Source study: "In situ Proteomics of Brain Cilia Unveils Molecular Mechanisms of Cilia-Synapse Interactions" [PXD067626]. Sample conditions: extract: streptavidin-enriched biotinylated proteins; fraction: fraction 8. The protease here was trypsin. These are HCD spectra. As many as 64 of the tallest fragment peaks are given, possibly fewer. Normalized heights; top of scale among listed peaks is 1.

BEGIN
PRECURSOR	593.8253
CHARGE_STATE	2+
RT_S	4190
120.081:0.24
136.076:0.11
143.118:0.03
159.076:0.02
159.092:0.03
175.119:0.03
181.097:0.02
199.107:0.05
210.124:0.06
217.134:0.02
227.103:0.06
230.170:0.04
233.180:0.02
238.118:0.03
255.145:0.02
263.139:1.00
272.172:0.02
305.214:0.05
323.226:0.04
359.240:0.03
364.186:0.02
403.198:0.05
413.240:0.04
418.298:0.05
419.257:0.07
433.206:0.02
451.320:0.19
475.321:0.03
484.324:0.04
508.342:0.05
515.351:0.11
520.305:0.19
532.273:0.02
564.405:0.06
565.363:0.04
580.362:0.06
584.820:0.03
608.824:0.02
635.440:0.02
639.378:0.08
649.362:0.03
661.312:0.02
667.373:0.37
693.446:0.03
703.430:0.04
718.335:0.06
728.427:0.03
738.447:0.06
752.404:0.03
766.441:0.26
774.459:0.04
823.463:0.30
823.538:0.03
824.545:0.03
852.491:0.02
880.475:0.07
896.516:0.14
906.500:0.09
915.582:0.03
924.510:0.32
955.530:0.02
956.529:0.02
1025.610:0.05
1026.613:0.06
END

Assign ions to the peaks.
{"263.139": "y(2)+ +PF", "364.186": "y(3)+ +T", "419.257": "b(1)+ +[+304.2071]-N", "520.305": "b(2)+ +T", "667.373": "b(3)+ +F", "766.441": "b(4)+ +V", "823.463": "b(5)+ +G", "924.510": "b(6)+ +T", "403.198": "y(4)-H2O+", "649.362": "b(3)-H2O+", "906.500": "b(6)-H2O+", "639.378": "a(3)+", "738.447": "a(4)+", "896.516": "a(6)+", "584.820": "precursor-H2O++", "159.076": "GT internal", "181.097": "TP-H2O internal", "199.107": "TP internal", "120.081": "imm(F)", "305.214": "whole tag"}

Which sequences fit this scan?
[+304.2071]-NTFVGTPF - 99%

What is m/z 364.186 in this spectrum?
The peak at m/z 364.186 is the ion y(3)+, which here means the last 3 residues (TPF), charge 1+.

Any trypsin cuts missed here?
None.

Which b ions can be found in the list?
b1, b2, b3, b4, b5 and b6.